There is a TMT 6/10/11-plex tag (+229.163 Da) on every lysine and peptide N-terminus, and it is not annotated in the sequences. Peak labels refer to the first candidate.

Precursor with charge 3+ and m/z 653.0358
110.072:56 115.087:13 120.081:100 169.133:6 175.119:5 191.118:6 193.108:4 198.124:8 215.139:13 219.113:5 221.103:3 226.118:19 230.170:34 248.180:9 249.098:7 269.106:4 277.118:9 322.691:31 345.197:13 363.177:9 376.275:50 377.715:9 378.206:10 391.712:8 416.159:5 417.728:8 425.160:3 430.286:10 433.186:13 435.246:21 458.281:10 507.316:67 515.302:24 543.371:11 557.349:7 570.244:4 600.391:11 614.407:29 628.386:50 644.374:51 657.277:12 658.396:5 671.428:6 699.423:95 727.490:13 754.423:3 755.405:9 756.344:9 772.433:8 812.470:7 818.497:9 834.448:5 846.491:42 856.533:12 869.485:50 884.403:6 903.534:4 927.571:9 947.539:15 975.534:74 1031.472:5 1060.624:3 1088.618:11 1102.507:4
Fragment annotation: y1 +K at 376.275, y2 +M at 507.316, y3 +H at 644.374, y3(2+) at 322.691, y4 +Q at 772.433, y5 +P at 869.485, y5(2+) at 435.246, b1 +D at 345.197, b2 +L at 458.281, b3 +G at 515.302, b4 +L at 628.386, b5 +A at 699.423, b6 +F at 846.491, b7 +E at 975.534, b8 +I at 1088.618, y4-H2O at 754.423, y4-NH3 at 755.405, y4-NH3(2+) at 378.206, a2 at 430.286, a4 at 600.391, a5 at 671.428, a6 at 818.497, a7 at 947.539, a8 at 1060.624, internal AF-CO at 191.118, internal PQ-CO at 198.124, internal AF at 219.113, internal PQ at 226.118, internal HM at 269.106, internal FE at 277.118, internal PQH at 363.177, H immonium at 110.072, F immonium at 120.081, intact tag at 230.170
Assignment: DLGLAFEIPQHMK - 99%
Elemental formula: C84[13C]8H147N19[15N]2O23S
Precursor mass error: -2.7 ppm
Intensity explained: 79%
Bond coverage: 12 of 12
From protein: ATP-dependent RNA helicase (DDX1, A0A5F5PUY6)
Taxon: Equus caballus
Observed mass: 1956.086 Da
Order taken from the database: none
Likely co-fragmented peptide: VLDTPGPVLNLKPTDITK [z=4] - b3 at 557.349, b4 at 658.396, b6 at 812.470, y6 at 903.534

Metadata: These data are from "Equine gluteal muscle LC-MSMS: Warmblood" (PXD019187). The sample is from Equus caballus. Sample conditions: strain: Warmblood; material: gluteus medius muscle; mixed groups: myofibrillar myopathy and control horses in one TMT10 set; extract: RIPA buffer protein extract, tryptic peptides. The proteins underwent trypsin digestion. The instrument used was Q Exactive HF.